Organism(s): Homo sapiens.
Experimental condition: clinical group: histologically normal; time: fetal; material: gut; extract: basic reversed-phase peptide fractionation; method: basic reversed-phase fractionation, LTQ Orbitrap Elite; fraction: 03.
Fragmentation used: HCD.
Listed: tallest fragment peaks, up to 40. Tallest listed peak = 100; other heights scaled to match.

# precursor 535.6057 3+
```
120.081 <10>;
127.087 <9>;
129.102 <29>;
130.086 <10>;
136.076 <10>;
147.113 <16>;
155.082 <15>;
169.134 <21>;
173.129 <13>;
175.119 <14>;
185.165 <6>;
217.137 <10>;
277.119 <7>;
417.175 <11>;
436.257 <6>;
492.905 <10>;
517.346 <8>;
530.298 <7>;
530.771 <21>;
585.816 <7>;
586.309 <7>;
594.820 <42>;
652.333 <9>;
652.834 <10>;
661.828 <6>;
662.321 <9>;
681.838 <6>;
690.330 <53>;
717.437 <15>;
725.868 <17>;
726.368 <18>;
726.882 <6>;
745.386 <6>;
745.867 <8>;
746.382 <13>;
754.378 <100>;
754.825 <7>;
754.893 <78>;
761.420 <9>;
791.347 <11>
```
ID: PGFDERADAETLRK (firm)
Theoretical neutral mass: 1603.7954 Da
Bonds covered: 7 of 13
From protein: Annexin A5 (ANXA5, P08758)
Location: 13-26
Measured neutral mass: 1603.795 Da
Fragment annotation: imm F 120.081; a2 127.087; y1-H2O 129.102; y1-NH3 130.086; y1 147.113; b2 155.082; b4 417.175; y4 517.346; y9++ 530.298; y10-H2O++ 585.816; y10-NH3++ 586.309; y10++ 594.820; y11++ 652.333; y11++ M+1 652.834; y12++ 725.868; y12++ M+1 726.368; y13-NH3++ 745.867; y13++ 754.378